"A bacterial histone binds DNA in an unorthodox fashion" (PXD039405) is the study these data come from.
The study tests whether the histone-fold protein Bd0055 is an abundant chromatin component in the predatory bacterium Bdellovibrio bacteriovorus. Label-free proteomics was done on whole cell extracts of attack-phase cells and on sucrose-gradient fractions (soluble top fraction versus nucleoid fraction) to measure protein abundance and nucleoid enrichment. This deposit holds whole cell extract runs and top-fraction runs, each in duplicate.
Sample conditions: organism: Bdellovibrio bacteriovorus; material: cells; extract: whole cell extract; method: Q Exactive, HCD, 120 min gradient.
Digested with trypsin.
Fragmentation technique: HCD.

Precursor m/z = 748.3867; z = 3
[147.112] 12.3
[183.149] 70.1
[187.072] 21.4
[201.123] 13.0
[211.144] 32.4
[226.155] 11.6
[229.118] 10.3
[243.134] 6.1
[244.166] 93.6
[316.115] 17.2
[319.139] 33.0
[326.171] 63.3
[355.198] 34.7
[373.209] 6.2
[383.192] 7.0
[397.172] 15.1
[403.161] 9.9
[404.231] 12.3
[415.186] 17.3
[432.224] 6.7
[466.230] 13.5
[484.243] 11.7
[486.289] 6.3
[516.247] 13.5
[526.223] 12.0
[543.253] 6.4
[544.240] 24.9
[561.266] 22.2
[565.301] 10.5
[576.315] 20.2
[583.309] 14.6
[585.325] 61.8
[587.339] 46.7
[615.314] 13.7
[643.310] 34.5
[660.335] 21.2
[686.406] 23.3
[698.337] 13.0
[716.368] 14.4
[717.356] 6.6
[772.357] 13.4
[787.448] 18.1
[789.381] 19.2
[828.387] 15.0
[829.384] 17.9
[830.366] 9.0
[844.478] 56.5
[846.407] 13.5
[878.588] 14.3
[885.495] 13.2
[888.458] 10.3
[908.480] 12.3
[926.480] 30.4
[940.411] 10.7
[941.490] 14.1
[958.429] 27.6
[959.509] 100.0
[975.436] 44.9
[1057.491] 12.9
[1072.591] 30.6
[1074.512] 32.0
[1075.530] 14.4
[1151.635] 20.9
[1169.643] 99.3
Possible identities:
#1 FGNLEVEGEVPLDGTVTLEPK	very high, 99%
Precursor error: +0.6 ppm
Explained intensity: 83%
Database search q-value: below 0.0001
From protein: Uncharacterized protein (B9G79_05660, A0A1Z3N6I4)
Location: 432-452
Assigned peaks:
- y1, 147.112
- y2, 244.166
- y3, 373.209
- y4, 486.289
- y5, 587.339
- y6, 686.406
- y7, 787.448
- y8, 844.478
- y9, 959.509
- y10, 1072.591
- y11, 1169.643
- y11++, 585.325
- b3, 319.139
- b4, 432.224
- b5, 561.266
- b6, 660.335
- b7, 789.381
- b8, 846.407
- b9, 975.436
- b10, 1074.512
- y2-H2O, 226.155
- y3-H2O, 355.198
- y9-H2O, 941.490
- y11-H2O, 1151.635
- y11-H2O++, 576.315
- b5-H2O, 543.253
- b5-NH3, 544.240
- b6-NH3, 643.310
- b7-NH3, 772.357
- b8-H2O, 828.387
- b8-NH3, 829.384
- b9-NH3, 958.429
- b10-NH3, 1057.491
- a4, 404.231
- internal-PL-CO, 183.149
- internal-EG, 187.072
- internal-TV, 201.123
- internal-PL, 211.144
- internal-EV, 229.118
- internal-LE, 243.134
- internal-EGE, 316.115
- internal-EVP, 326.171
- internal-GEVP, 383.192
- internal-PLDGT, 484.243
- internal-PLDGTV, 583.309